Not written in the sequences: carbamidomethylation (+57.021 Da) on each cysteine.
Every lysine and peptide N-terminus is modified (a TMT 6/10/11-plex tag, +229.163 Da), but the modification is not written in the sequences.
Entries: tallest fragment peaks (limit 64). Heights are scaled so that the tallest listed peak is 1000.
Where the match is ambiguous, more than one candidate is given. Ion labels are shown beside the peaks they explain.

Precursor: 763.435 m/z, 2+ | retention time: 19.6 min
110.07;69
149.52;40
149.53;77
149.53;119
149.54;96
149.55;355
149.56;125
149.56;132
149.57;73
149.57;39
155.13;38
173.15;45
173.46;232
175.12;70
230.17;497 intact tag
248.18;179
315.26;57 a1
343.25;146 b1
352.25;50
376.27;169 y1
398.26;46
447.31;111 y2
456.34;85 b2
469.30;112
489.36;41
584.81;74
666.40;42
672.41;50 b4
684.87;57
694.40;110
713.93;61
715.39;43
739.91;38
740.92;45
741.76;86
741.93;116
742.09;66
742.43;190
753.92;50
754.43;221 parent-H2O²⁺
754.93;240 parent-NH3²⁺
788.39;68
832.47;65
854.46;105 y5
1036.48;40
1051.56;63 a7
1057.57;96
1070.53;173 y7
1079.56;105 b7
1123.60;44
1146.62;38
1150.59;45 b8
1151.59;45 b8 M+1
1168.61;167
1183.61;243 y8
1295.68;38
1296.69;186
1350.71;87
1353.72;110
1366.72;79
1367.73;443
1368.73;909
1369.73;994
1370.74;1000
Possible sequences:
  LLSEQQEAK + a sodium ion in place of a proton (+21.982 Da) (site open) - 90%
Source protein: Leucine-rich repeat-containing protein 37B (LRRC37B, Q96QE4)
Location: 852-860
Taxon: Homo sapiens

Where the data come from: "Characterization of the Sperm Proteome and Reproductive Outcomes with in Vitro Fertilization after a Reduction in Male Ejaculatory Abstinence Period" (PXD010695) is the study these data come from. The sample was sourced from Homo sapiens. Sample details: material: sperm from semen; clinical group: normal. Proteolysis was carried out with trypsin. Instrument = Orbitrap Fusion; fragmentation = HCD.